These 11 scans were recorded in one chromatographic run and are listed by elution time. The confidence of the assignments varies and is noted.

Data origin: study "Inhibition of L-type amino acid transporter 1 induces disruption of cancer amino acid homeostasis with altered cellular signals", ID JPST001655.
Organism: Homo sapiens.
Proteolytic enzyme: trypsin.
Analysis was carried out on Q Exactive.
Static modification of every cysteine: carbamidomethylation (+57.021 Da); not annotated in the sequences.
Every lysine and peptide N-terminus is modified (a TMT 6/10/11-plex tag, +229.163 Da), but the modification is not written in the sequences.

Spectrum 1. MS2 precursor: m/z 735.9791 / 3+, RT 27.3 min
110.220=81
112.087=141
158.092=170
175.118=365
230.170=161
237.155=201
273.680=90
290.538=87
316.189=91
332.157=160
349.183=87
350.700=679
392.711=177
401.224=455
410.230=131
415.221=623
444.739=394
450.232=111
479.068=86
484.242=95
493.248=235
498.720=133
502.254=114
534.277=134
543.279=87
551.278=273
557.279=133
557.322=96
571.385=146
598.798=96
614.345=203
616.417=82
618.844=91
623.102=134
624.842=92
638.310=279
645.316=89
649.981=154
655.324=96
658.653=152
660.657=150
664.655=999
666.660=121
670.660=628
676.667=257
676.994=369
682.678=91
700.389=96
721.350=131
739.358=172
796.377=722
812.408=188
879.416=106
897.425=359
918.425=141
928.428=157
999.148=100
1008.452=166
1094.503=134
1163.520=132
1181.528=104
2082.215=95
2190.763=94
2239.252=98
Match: SRTGS[Phospho]ES[Phospho]SQTGTSTTSSR
Reliability: favoured, 70%
Competing matches: SRTGS[Phospho]ESS[Phospho]QTGTSTTSSR [outside chance, 25%]
Explained peaks under the best match: 112.087 is Imm-R-NH3, 158.092 is y1-NH3, 175.118 is y1, 230.170 is tag ion, 237.155 is b2++, 316.189 is b4++, 332.157 is y3-NH3, 349.183 is y3, 350.700 is b5-H3PO4++, 415.221 is b6-H3PO4++, 450.232 is y4, 498.720 is b7-H3PO4++, 551.278 is y5, 557.322 is b3-NH3, 614.345 is b4-NH3, 638.310 is y6, 700.389 is b5-H3PO4, 721.350 is y7-H2O, 739.358 is y7, 796.377 is y8, 879.416 is y9-H2O, 897.425 is y9, 1008.452 is y10-NH3, 1094.503 is y11-H2O, 1181.528 is y12-H3PO4

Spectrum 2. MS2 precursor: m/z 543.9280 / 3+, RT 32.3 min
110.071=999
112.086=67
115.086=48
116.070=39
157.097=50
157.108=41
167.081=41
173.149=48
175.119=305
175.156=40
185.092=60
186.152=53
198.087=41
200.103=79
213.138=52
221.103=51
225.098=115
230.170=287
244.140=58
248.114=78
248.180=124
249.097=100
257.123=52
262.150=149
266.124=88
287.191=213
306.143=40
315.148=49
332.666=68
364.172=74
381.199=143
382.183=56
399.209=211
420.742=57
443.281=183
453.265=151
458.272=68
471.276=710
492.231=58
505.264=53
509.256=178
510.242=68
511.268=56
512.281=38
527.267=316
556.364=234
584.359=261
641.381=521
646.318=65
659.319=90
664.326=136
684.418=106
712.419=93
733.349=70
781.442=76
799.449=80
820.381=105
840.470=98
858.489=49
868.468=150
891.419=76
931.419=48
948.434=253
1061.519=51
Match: GPSLGASS[Phospho]HQHSR
Reliability: probable, 95%
Theoretical neutral mass: 1628.7623 Da
Precursor mass error: -0.1 ppm
Explained peaks: 110.071 is Imm-H, 112.086 is Imm-R-NH3, 157.097 is int. PS-CO, 157.108 is y1-H2O, 167.081 is int. PS-H2O, 175.119 is y1, 185.092 is int. PS, 225.098 is int. HS, 230.170 is tag ion, 244.140 is y2-H2O, 262.150 is y2, 266.124 is int. HQ, 287.191 is b1, 332.666 is y5++, 381.199 is y3-H2O, 382.183 is y3-NH3, 399.209 is y3, 443.281 is a3, 453.265 is b3-H2O, 471.276 is b3, 509.256 is y4-H2O, 510.242 is y4-NH3, 511.268 is precursor-H3PO4+++, 527.267 is y4, 556.364 is a4, 584.359 is b4, 641.381 is b5, 646.318 is y5-H2O, 664.326 is y5, 684.418 is a6, 712.419 is b6, 733.349 is y6-H3PO4, 781.442 is b7-H2O, 799.449 is b7, 820.381 is y7-H3PO4, 868.468 is b8-H3PO4, 891.419 is y8-H3PO4, 948.434 is b8-H2O, 1061.519 is y10-H3PO4

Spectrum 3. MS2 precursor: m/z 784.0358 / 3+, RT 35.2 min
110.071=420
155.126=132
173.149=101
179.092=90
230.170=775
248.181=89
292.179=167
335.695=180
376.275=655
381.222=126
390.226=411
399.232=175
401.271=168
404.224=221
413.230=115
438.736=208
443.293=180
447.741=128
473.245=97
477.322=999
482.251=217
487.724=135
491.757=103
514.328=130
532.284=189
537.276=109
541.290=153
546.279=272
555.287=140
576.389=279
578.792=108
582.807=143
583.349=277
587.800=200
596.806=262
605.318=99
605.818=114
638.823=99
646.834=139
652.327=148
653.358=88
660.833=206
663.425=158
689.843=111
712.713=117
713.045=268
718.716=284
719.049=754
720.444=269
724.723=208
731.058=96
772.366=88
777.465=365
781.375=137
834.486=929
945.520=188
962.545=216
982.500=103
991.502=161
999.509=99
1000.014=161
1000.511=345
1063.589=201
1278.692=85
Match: GRAS[Phospho]SHS[Phospho]SQTQGGGSVTK
Reliability: favoured, 75%
Competing matches: GRAS[Phospho]SHSS[Phospho]QTQGGGSVTK [outside chance, 5%]; GRASS[Phospho]HS[Phospho]SQTQGGGSVTK [outside chance, 5%]
Explained peaks under the best match: 110.071 is Imm-H, 230.170 is tag ion, 292.179 is b4-H3PO4++, 335.695 is b5-H3PO4++, 376.275 is y1, 404.224 is b6-H3PO4++, 443.293 is b2, 477.322 is y2, 487.724 is b7-H3PO4++, 514.328 is b3, 576.389 is y3, 583.349 is b4-H3PO4, 663.425 is y4, 720.444 is y5, 777.465 is y6, 834.486 is y7, 945.520 is y8-NH3, 962.545 is y8, 1063.589 is y9, 1278.692 is y11

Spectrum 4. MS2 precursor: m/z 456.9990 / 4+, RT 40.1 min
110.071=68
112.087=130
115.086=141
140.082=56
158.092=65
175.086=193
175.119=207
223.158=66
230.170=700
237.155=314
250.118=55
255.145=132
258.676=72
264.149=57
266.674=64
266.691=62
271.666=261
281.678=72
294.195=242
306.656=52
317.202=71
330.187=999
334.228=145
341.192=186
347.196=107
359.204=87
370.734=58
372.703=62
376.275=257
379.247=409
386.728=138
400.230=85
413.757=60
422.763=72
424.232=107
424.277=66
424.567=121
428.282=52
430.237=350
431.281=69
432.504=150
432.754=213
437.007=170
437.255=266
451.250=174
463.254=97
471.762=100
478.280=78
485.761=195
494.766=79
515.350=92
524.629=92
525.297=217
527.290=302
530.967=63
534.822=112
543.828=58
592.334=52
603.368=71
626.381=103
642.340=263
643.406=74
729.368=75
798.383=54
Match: SRADLES[Phospho]PQRK
Reliability: secure, 99%
Theoretical neutral mass: 1823.9661 Da
Precursor mass error: +0.5 ppm
Explained peaks: 112.087 is Imm-R-NH3, 230.170 is tag ion, 237.155 is b2++, 266.691 is y2++, 317.202 is b1, 330.187 is b4++, 370.734 is y4-NH3++, 376.275 is y1, 379.247 is y4++, 386.728 is b5++, 413.757 is y5-H3PO4++, 432.504 is precursor-H3PO4++++, 432.754 is precursor-H3PO4++++ isotope, 451.250 is b6++, 478.280 is y6-H3PO4++, 485.761 is b7-H3PO4++, 515.350 is y2-NH3, 534.822 is y7-H3PO4++, 592.334 is y8-H3PO4++, 642.340 is b4-NH3, 643.406 is y3-NH3

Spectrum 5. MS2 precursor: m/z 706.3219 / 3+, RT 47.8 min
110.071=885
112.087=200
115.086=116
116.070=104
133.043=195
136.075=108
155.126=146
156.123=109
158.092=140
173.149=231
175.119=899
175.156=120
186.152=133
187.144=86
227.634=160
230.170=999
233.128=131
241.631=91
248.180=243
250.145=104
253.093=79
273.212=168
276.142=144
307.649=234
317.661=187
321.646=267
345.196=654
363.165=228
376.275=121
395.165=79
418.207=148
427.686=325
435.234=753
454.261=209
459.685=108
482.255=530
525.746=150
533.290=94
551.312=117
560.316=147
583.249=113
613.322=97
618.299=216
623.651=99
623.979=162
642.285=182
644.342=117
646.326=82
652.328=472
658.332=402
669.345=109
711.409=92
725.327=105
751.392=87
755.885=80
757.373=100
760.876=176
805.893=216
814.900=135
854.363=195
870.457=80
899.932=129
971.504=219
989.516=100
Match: DHCM[Oxidation]EITIRNS[Phospho]PYR
Reliability: secure, 98%
Theoretical neutral mass: 2115.9434 Da
Precursor mass error: +0.2 ppm
Explained peaks: 110.071 is Imm-H, 112.087 is Imm-R-NH3, 133.043 is Imm-C(cam), 136.075 is Imm-Y, 158.092 is y1-NH3, 175.119 is y1, 230.170 is tag ion, 241.631 is b2++, 321.646 is b3++, 345.196 is b1, 395.165 is b4++, 418.207 is y3-NH3, 427.686 is y6-H2O++, 435.234 is y3, 454.261 is a2, 459.685 is b5++, 482.255 is b2, 551.312 is y9-H3PO4++, 618.299 is y5-H3PO4, 642.285 is b3, 725.327 is b4-CH4SO, 854.363 is y6-H2O

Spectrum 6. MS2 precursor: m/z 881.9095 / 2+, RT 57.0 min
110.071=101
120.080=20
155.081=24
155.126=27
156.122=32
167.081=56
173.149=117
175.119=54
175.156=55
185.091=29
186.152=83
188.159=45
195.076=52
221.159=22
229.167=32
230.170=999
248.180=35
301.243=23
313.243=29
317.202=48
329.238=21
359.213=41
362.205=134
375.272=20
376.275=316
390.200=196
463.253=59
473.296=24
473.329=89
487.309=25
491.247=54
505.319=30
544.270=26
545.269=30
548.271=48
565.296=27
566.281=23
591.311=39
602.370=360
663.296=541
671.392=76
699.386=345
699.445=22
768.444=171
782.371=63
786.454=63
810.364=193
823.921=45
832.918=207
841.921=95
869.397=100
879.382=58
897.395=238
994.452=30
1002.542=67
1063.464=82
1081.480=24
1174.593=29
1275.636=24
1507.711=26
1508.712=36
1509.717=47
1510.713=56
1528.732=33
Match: CTGDFSPS[Phospho]PEK
Reliability: secure, 99%
Theoretical neutral mass: 1761.8050 Da
Precursor mass error: -0.3 ppm
Explained peaks: 120.080 is Imm-F, 167.081 is int. SP-H2O, 185.091 is int. SP, 230.170 is tag ion, 362.205 is a1, 376.275 is y1, 390.200 is b1, 463.253 is a2, 487.309 is y2-H2O, 491.247 is b2, 505.319 is y2, 548.271 is b3, 602.370 is y3, 663.296 is b4, 671.392 is y4-H3PO4, 768.444 is y5-H3PO4, 782.371 is a5, 810.364 is b5, 832.918 is precursor-H3PO4++, 869.397 is a6, 879.382 is b6-H2O, 897.395 is b6, 994.452 is b7, 1002.542 is y7-H3PO4, 1063.464 is b8-H3PO4, 1174.593 is y9-H3PO4, 1275.636 is y10-H3PO4

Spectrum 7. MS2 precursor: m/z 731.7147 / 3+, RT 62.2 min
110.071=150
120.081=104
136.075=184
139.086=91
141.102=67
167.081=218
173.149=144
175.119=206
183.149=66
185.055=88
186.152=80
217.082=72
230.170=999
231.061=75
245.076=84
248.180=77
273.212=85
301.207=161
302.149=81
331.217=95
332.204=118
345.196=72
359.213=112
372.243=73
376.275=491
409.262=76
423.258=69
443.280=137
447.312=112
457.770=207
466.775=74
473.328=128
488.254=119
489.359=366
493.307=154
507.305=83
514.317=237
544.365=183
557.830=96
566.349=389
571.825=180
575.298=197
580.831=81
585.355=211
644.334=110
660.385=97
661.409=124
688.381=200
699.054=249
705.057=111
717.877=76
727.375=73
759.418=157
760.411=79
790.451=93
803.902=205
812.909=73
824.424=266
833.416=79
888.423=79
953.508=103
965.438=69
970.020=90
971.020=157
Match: EEKS[Phospho]VEYEGDLK
Reliability: secure, 99%
Theoretical neutral mass: 2192.1222 Da
Precursor mass error: +0.0 ppm
Explained peaks: 136.075 is Imm-Y, 230.170 is tag ion, 331.217 is a1, 359.213 is b1, 376.275 is y1, 423.258 is b3++, 457.770 is b4-H3PO4++, 488.254 is b2, 489.359 is y2, 507.305 is b5-H3PO4++, 571.825 is b6-H3PO4++, 661.409 is y4, 699.054 is precursor-H3PO4+++, 717.877 is b8-H3PO4++, 790.451 is y5, 803.902 is b10-H3PO4++, 953.508 is y6

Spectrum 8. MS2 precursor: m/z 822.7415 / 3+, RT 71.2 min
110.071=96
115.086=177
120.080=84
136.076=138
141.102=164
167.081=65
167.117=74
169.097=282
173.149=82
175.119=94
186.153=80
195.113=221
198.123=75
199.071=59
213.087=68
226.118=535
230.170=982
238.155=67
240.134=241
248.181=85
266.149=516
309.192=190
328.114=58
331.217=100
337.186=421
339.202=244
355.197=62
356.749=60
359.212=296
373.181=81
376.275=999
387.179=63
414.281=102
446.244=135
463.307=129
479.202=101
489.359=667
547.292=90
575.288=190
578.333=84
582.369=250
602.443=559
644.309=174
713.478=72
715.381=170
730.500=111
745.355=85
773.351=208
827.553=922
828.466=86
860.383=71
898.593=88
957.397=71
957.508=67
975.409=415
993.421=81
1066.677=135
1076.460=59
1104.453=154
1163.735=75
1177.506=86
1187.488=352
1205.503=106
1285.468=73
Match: ESES[Phospho]ESDETPPAAPQLIK
Reliability: probable, 90%
Theoretical neutral mass: 2465.1980 Da
Precursor mass error: +1.9 ppm
Explained peaks: 141.102 is int. PA-CO, 167.117 is int. PP-CO, 169.097 is int. PA, 195.113 is int. PP, 198.123 is int. PQ-CO, 226.118 is int. PQ, 230.170 is tag ion, 240.134 is int. PAA, 266.149 is int. PPA, 331.217 is a1, 337.186 is int. PPAA, 339.202 is int. PQL, 359.212 is b1, 376.275 is y1, 414.281 is y5++, 446.244 is b2, 489.359 is y2, 547.292 is a3, 575.288 is b3, 578.333 is int. PAAPQL, 582.369 is y9++, 602.443 is y3, 644.309 is b4-H3PO4, 713.478 is y4-NH3, 730.500 is y4, 773.351 is b5-H3PO4, 827.553 is y5, 860.383 is b6-H3PO4, 898.593 is y6, 975.409 is b7-H3PO4, 1066.677 is y8, 1104.453 is b8-H3PO4, 1163.735 is y9, 1205.503 is b9-H3PO4, 1285.468 is b9-H2O

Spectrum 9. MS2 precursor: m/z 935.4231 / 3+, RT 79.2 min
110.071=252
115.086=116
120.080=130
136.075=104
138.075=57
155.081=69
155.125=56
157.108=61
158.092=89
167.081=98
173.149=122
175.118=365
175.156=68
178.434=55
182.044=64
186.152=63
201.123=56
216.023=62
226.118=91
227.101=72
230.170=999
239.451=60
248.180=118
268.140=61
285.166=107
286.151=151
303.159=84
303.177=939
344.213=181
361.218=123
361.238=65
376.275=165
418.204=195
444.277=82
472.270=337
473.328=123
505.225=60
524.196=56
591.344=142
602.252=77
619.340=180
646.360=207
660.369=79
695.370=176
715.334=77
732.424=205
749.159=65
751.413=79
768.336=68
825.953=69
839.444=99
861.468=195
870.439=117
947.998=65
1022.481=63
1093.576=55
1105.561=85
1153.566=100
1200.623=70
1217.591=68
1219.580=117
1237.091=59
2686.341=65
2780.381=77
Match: NQFLENEDTKFS[Phospho]LS[Phospho]DDQR
Reliability: probable, 95%
Theoretical neutral mass: 2803.2509 Da
Precursor mass error: -1.2 ppm
Explained peaks: 120.080 is Imm-F, 157.108 is y1-H2O, 158.092 is y1-NH3, 175.118 is y1, 230.170 is tag ion, 285.166 is y2-H2O, 286.151 is y2-NH3, 303.177 is y2, 344.213 is b1, 418.204 is y3, 444.277 is a2, 472.270 is b2, 591.344 is a3, 602.252 is y5-H3PO4, 619.340 is b3, 715.334 is y6-H3PO4, 732.424 is b4, 839.444 is b10++, 861.468 is b5, 1219.580 is b8

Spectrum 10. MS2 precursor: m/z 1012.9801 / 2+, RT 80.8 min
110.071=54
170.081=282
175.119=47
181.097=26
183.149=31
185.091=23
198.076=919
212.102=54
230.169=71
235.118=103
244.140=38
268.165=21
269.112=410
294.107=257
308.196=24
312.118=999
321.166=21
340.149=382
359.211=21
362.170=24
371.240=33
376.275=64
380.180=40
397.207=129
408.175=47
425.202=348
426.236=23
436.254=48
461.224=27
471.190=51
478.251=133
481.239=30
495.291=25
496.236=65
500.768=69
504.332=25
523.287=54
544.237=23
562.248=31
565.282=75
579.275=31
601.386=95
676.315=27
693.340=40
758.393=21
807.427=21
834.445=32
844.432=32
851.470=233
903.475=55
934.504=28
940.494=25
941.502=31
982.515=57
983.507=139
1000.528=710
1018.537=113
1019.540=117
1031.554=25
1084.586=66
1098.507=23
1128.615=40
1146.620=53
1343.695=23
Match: RPLPCM[Oxidation]T[Phospho]Y[Phospho]QPK
Reliability: probable, 90%
Theoretical neutral mass: 2023.9432 Da
Precursor mass error: +1.2 ppm
Explained peaks: 230.169 is tag ion, 376.275 is y1, 500.768 is b6++, 601.386 is y3, 982.515 is b6-H2O, 983.507 is b6-NH3, 1000.528 is b6

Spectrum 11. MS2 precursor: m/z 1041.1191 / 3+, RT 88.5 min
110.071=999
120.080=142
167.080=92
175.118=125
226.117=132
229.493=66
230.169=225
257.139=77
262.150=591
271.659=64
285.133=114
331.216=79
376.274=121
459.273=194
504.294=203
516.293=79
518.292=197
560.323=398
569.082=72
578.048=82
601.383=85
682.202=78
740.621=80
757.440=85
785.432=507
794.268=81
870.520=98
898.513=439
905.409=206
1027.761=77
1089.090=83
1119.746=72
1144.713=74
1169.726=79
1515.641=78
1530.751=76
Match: TQTPQLHFLDT[Phospho]DDEVS[Phospho]PTSWGDSR
Reliability: probable, 85%
Theoretical neutral mass: 3120.3318 Da
Precursor mass error: +1.2 ppm
Explained peaks: 110.071 is Imm-H, 120.080 is Imm-F, 175.118 is y1, 226.117 is int. PQ, 230.169 is tag ion, 257.139 is int. HF-CO, 262.150 is y2, 285.133 is int. HF, 331.216 is b1, 459.273 is b2, 518.292 is b7++, 560.323 is b3, 757.440 is a5, 785.432 is b5, 870.520 is a6, 898.513 is b6, 905.409 is y8